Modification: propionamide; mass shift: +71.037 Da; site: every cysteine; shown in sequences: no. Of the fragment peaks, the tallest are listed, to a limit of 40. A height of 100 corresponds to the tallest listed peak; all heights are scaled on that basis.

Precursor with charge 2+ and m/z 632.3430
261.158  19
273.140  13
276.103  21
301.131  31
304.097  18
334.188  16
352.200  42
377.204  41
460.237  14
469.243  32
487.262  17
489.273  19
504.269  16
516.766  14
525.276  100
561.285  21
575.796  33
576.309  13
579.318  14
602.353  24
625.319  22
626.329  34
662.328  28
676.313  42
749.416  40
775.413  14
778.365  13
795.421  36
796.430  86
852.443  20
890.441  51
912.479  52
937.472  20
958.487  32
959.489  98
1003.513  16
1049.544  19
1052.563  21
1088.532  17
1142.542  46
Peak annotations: 261.158 is y2 | 489.273 is y4 | 602.353 is y5 | 749.416 is y6 | 912.479 is y7 | 1049.544 is y8 | 525.276 is y8++ | 575.796 is y9++ | 352.200 is b3 | 662.328 is b5 | 775.413 is b6 | 890.441 is b7 | 1003.513 is b8 | 516.766 is y8-NH3++ | 334.188 is b3-H2O | 561.285 is HYFI internal
Shortlist:
  ITHYFIDLNK: 0.99
Modified residues: none
Molecular formula: C60H90N14O16
Calculated mass: 1262.6659 Da
Mass error: +4.4 ppm
Explained intensity: 41%
Protein match: Phytanoyl-CoA hydroxylase-interacting protein-like (PHYHIPL, Q96FC7)
Protein's organism: Homo sapiens
Neutral mass: 1262.671 Da
Order taken from the database: N9-K10

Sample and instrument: The sample analysed here came from Homo sapiens. The sample: material: cerebral cortex; clinical group: Alzheimer disease; extract: sarkosyl-insoluble fraction. Digestion was done with trypsin. The instrument was timsTOF Pro.